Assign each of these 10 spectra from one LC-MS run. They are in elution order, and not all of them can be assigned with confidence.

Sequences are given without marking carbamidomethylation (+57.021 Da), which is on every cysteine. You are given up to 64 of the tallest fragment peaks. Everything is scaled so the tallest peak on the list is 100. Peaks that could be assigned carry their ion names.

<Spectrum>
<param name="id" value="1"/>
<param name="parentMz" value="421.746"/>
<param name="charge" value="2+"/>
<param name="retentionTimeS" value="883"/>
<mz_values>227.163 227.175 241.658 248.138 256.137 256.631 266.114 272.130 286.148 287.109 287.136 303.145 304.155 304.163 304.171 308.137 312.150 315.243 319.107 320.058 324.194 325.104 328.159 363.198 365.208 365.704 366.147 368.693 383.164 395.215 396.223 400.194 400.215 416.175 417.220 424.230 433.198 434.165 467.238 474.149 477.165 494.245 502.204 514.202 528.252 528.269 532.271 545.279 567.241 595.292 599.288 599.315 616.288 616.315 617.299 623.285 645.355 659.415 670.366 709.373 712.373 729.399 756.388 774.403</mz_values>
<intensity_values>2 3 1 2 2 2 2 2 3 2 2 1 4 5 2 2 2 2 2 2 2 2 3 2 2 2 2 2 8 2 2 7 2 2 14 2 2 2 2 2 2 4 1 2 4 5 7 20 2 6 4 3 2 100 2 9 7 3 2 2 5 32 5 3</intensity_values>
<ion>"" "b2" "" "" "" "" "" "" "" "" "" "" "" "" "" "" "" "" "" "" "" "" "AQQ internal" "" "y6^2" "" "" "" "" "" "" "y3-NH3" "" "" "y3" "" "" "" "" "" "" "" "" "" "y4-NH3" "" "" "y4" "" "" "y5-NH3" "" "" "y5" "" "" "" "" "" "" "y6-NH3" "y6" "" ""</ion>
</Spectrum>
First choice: LLAQQNR
Match confidence: 0.99
Also possible: none found
Modified residues: none; From protein: Cobaltochelatase subunit CobT (CCNA_00708, A0A0H3C7M1)

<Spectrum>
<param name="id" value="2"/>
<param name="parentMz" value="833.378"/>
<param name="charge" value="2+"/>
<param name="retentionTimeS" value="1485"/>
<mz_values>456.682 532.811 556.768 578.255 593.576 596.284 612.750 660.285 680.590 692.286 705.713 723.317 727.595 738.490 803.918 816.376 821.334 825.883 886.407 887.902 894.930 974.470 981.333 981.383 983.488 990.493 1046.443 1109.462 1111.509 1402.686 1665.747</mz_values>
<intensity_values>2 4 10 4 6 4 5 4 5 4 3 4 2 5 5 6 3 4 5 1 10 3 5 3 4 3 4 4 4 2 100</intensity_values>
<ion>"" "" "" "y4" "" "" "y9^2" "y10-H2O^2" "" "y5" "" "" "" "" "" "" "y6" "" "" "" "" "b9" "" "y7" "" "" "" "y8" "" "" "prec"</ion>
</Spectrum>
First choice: AVASLDKCENGWCR
Match confidence: 0.90
Also possible: none found
Modified residues: only the fixed ones; From protein: Cell division protein DipI (dipI, A0A0H3CDB6)

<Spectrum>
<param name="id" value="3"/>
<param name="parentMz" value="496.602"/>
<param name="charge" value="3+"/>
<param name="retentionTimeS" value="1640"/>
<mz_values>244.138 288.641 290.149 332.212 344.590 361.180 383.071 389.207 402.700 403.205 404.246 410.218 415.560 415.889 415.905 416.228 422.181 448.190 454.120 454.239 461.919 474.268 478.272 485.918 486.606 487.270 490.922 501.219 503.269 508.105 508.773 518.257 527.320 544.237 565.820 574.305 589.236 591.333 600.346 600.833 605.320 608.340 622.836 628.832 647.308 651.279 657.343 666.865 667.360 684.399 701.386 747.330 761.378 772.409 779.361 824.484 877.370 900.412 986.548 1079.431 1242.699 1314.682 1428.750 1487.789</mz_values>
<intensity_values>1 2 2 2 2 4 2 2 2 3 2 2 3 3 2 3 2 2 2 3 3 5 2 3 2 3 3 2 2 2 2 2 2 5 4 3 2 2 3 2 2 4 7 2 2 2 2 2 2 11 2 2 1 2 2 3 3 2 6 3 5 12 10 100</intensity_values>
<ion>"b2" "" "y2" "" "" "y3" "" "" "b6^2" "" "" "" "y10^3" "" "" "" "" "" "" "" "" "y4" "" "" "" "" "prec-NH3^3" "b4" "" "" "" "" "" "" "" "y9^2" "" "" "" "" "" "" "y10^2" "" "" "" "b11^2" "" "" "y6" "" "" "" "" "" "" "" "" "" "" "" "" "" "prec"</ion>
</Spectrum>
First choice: SRPCFRPILADR
Match confidence: 0.90
Also possible: none found
Modified residues: only the fixed ones; From protein: FtsZ-localized protein A (fzlA, A0A0H3CDY2)

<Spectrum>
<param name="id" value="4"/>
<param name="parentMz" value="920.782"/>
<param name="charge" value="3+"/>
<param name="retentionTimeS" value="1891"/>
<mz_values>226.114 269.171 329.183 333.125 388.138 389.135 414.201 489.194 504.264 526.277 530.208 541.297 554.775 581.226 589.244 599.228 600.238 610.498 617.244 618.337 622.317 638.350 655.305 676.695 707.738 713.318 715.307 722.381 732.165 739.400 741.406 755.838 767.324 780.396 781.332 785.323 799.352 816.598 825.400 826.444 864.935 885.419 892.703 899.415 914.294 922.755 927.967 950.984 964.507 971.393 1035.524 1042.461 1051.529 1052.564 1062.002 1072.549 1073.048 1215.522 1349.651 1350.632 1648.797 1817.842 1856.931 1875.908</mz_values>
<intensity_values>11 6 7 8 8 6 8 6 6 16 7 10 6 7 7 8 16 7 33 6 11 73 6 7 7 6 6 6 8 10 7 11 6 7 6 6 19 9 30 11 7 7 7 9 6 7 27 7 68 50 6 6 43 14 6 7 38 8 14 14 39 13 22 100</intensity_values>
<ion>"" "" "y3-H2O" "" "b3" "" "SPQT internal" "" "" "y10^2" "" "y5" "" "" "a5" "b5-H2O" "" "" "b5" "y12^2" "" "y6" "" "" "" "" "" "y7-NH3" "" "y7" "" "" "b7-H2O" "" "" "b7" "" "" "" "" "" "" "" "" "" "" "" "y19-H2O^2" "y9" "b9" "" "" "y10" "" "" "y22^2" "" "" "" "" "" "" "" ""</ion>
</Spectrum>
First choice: EEETQPAGEPVAASEAISPQTPPPEAK
Match confidence: 0.90
Also possible: none found
Modified residues: none; From protein: 3-methylmercaptopropionyl-CoA ligase (CCNA_00970, A0A0H3C895)

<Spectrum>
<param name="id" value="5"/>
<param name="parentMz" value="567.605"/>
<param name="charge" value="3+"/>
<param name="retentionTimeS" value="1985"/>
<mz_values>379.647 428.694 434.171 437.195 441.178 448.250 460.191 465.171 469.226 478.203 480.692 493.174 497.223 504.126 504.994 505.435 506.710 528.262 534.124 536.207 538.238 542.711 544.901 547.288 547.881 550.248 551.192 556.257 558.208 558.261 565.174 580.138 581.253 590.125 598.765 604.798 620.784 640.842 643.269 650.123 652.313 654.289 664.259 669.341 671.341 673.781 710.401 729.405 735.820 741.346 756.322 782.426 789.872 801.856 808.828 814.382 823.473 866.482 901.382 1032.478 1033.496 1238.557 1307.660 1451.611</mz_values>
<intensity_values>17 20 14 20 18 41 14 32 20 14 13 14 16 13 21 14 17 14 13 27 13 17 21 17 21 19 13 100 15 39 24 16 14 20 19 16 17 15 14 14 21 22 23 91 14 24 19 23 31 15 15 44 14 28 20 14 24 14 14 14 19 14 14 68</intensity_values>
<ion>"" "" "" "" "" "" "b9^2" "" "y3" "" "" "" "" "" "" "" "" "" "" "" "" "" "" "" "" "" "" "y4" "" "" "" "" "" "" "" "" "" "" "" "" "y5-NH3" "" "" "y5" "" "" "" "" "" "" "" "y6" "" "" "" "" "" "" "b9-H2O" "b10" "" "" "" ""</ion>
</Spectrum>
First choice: VGGDKM[Oxidation]DEAIISYMR
Match confidence: 0.90
Also possible: none found
Modified residues: oxidation on M6; From protein: Cell shape-determining protein MreB (mreB, A0A0H3C7V4)

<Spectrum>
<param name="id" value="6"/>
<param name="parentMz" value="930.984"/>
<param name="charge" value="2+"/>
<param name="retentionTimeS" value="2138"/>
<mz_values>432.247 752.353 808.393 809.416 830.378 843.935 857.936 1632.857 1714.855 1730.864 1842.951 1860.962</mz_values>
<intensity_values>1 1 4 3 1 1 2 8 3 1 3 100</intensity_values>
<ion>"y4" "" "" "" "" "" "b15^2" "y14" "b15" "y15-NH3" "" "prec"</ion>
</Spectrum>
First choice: IDGPLHDRPEWLADVK
Match confidence: 0.90
Also possible: none found
Modified residues: none; From protein: Host cell attachment protein (CCNA_02604, A0A0H3CAZ2)

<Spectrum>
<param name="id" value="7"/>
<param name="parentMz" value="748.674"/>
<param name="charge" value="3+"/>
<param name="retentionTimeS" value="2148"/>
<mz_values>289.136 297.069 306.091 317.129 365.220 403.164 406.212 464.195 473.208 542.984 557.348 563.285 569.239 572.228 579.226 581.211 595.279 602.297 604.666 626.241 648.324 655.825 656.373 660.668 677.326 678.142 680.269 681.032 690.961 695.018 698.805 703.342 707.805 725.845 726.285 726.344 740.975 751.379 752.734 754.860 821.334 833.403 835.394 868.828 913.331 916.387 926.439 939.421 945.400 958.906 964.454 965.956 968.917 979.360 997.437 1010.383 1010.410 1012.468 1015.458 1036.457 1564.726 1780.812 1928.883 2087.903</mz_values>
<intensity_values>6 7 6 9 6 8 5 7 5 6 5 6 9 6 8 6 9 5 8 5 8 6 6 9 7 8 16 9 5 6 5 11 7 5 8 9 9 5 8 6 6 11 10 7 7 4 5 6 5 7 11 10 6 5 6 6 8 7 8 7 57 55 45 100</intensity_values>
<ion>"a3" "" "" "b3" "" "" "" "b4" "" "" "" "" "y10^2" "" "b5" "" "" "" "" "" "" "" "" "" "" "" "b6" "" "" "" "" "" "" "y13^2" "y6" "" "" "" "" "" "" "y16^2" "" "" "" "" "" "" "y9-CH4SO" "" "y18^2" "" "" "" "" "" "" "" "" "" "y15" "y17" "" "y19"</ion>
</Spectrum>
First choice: GVCFDTGGISIKPADGM[Oxidation]EDMK
Match confidence: 0.50
Also possible: GVCFDTGGISIKPADGMEDM[Oxidation]K (prob. 0.40)
The doubt is over which residue is modified.
From protein: Probable cytosol aminopeptidase (pepA, Q9A7M9)

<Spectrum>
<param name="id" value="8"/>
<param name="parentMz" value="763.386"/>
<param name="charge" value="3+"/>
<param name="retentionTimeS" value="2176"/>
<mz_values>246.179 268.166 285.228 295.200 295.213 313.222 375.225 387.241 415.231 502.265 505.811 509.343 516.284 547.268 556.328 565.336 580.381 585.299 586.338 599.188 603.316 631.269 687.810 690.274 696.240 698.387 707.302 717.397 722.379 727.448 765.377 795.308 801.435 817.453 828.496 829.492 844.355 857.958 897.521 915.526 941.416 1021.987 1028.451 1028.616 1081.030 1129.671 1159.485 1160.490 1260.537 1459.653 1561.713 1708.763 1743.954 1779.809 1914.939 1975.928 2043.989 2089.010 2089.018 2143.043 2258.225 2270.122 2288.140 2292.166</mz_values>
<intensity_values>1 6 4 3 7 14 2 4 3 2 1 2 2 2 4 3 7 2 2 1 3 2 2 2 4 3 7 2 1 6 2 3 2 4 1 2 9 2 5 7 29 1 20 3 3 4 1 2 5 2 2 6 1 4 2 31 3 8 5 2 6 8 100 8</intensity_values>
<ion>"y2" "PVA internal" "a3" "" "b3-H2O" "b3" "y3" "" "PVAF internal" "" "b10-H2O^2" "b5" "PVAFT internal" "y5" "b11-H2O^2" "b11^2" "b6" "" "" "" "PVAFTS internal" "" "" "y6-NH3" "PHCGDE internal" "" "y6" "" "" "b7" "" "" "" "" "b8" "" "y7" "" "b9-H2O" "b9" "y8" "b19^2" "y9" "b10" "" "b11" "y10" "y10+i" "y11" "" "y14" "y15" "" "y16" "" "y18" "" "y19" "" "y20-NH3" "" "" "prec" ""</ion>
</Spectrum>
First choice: KALPVAFTSLTMSPHCGDEVK
Match confidence: 0.99
Also possible: none found
Modified residues: only the fixed ones; From protein: Phosphomannomutase/phosphoglucomutase (CCNA_02347, A0A0H3CAF5)

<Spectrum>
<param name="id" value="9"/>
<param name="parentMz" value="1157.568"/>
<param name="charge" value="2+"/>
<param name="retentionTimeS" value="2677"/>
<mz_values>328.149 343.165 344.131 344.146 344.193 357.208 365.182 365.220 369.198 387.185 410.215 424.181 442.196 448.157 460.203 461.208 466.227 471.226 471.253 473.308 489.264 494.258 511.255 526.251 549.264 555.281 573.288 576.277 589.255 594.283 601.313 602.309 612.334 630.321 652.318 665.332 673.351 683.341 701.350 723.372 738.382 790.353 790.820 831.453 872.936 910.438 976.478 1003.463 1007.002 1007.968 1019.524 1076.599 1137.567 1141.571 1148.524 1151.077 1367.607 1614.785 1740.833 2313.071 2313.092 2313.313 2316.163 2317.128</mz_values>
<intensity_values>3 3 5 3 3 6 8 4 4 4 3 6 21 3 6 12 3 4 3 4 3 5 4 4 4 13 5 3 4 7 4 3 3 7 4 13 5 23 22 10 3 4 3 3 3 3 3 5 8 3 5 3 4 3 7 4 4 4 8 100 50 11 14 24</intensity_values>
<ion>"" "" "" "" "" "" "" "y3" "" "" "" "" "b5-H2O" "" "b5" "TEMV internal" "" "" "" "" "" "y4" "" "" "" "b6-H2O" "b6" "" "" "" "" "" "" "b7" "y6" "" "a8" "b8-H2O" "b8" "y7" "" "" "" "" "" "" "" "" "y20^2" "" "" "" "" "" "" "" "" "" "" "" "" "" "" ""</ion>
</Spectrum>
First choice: ETASALGAPYVATEMVASAEFAK
Match confidence: 0.90
Also possible: none found
Modified residues: none; From protein: tRNA-dihydrouridine synthase (CCNA_01813, A0A0H3CAD3)

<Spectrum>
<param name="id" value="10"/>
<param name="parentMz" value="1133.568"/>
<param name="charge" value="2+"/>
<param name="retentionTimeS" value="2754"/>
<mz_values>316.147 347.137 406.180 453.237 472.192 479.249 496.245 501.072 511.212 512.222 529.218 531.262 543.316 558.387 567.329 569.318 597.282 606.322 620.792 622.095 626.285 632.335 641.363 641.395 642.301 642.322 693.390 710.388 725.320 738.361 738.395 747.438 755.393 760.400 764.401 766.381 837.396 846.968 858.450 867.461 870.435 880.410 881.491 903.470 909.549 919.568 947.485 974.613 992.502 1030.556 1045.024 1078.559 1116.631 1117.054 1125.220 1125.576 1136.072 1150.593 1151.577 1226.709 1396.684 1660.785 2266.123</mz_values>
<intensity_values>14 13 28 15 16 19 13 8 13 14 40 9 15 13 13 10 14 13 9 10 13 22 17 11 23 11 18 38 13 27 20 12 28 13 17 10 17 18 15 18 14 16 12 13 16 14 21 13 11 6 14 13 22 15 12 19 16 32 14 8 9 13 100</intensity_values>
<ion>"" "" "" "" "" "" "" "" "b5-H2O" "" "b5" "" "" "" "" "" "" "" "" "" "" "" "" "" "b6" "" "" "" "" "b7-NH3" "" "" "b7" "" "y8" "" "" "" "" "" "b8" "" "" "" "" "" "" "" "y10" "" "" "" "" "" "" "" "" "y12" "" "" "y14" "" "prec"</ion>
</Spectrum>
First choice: DGDQLLIDFVGTIDGVEFAGGK
Match confidence: 0.90
Also possible: none found
Modified residues: none; From protein: Trigger factor (tig, B8GX17)

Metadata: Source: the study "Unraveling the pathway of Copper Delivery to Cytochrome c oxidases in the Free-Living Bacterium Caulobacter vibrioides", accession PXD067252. The specimen is from Caulobacter vibrioides NA1000. Sample details: strain: NA1000; material: whole cells. Digestion of the proteins employed trypsin. Instrument: timsTOF Pro.